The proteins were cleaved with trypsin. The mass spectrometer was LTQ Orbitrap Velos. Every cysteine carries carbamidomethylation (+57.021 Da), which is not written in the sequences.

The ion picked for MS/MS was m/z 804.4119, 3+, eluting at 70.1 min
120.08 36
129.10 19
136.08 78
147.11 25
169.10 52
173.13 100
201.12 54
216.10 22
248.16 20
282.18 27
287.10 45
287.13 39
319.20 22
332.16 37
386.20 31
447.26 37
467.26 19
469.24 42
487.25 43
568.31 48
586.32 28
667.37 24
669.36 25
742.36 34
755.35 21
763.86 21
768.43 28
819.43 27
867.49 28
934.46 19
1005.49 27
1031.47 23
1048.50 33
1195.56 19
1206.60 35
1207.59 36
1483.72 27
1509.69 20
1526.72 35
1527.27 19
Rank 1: TVTNAVVTVPAYFNDSQR(cit)QATK - good
PTMs: citrullination on R18
Chemical formula: C105H167N29O36
Matched intensity: 78%
Source protein: Heat shock cognate 71 kDa protein (HSPA8, P11142)
Location: 138-159
Precursor neutral mass: 2410.214 Da
Residues the ladder does not order: T1-V2, T3-A5, V7-V9, P10-Y12, S16-R18
Identified fragments: 120.08 immonium F; 129.10 y1-H2O; 136.08 immonium Y; 147.11 y1; 169.10 internal PA; 173.13 a2; 201.12 b2; 216.10 internal TN; 248.16 y2; 287.13 internal TNA; 319.20 y3; 332.16 internal PAY; 386.20 internal VTNA; 447.26 y4; 469.24 b5-H2O; 487.25 b5; 568.31 b6-H2O; 586.32 b6; 667.37 b7-H2O; 755.35 y13-NH3++; 763.86 y13++; 768.43 b8-H2O; 819.43 y7; 867.49 b9-H2O; 934.46 y8; 1031.47 y9-NH3; 1048.50 y9; 1195.56 y10; 1509.69 y13-NH3; 1526.72 y13